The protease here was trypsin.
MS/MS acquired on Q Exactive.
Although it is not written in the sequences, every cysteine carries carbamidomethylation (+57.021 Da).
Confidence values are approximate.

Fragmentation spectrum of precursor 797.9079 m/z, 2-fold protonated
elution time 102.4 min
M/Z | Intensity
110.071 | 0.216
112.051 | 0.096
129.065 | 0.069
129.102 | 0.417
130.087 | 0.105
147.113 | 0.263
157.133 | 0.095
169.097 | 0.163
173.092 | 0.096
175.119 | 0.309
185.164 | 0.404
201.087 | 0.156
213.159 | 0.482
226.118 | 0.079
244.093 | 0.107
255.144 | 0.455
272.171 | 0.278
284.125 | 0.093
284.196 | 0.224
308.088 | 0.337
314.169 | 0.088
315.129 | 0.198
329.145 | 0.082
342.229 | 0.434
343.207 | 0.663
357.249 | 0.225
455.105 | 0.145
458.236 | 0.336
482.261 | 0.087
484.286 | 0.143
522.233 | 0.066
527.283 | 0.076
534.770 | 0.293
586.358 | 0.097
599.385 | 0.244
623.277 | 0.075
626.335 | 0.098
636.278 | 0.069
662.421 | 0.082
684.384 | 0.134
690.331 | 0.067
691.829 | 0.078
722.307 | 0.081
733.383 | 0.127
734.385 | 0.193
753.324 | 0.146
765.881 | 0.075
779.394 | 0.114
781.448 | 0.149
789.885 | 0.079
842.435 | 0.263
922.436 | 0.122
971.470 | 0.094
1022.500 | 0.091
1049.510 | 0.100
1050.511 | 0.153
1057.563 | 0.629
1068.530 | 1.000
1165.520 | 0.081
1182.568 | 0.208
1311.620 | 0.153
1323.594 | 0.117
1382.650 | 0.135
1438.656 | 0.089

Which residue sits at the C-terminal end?
Lysine (K).

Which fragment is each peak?
147.113 [y1 +K], 484.286 [y4 +HTV], 842.435 [y8], 971.470 [y9 +E], 1068.530 [y10 +P], 534.770 [y10++], 1182.568 [y11 +N], 1311.620 [y12 +E], 1382.650 [y13 +A], 691.829 [y13++], 213.159 [b2 +VL], 284.196 [b3 +A], 527.283 [b5 +EN], 129.102 [y1-H2O], 130.087 [y1-NH3], 1050.511 [y10-H2O], 185.164 [a2], 284.125 [internal PEG], 314.169 [internal LAE], 315.129 [internal AEN], 110.071 [Imm-H]

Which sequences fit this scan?
VLAENPEGTAEHTVK
Est. probability: 99%

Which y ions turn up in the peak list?
y1, y4, y8, y9, y10, y11, y12 and y13.

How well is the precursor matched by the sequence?
Theoretical m/z 797.9072; mass error +0.9 ppm.